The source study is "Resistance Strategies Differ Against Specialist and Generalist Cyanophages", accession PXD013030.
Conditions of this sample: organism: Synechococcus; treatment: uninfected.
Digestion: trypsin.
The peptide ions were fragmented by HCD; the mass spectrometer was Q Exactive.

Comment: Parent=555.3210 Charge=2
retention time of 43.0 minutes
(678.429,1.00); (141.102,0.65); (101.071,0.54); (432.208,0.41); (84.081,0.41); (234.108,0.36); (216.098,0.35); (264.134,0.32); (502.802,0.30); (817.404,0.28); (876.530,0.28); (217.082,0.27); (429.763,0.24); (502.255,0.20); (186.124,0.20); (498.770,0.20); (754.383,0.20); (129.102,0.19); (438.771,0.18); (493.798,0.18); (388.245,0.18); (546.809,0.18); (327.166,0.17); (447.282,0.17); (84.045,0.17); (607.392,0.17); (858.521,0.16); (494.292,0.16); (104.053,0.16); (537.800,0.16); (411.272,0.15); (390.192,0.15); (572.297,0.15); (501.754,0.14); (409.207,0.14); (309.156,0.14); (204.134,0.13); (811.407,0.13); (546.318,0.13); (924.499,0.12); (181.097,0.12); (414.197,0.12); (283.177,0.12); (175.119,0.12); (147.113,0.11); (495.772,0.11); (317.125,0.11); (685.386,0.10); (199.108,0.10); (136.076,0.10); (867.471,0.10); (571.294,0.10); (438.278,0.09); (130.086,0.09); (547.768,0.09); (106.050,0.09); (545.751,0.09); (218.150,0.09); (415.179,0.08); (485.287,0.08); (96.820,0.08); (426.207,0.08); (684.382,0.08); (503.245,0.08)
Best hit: [Carbamidomethyl]-KPKPVAPTQS [0.50]; K[Carbamidomethyl]PKPVAPTQS [0.40]
Positional isomers that this scan does not fully resolve.
Neutral mass: 1108.627 Da
Interpreted peaks under the best match: Imm-Q-NH3 = 84.045; Imm-K-NH3 = 84.081; Imm-Q = 101.071; y1 = 106.050; PT-H2O internal = 181.097; b1 = 186.124; PT internal = 199.108; y2-H2O = 216.098; y2-NH3 = 217.082; y2 = 234.108; b2 = 283.177; PTQ-H2O internal = 309.156; PTQ internal = 327.166; b7++ = 388.245; b3 = 411.272; y4-H2O = 414.197; y4-NH3 = 415.179; b8-H2O++ = 429.763; y4 = 432.208; b8++ = 438.771; b9-H2O++ = 493.798; b9++ = 502.802; y5 = 503.245; parent-H2O++ = 546.318; parent-NH3++ = 546.809; b5 = 607.392; b6 = 678.429; b8-H2O = 858.521; b8 = 876.530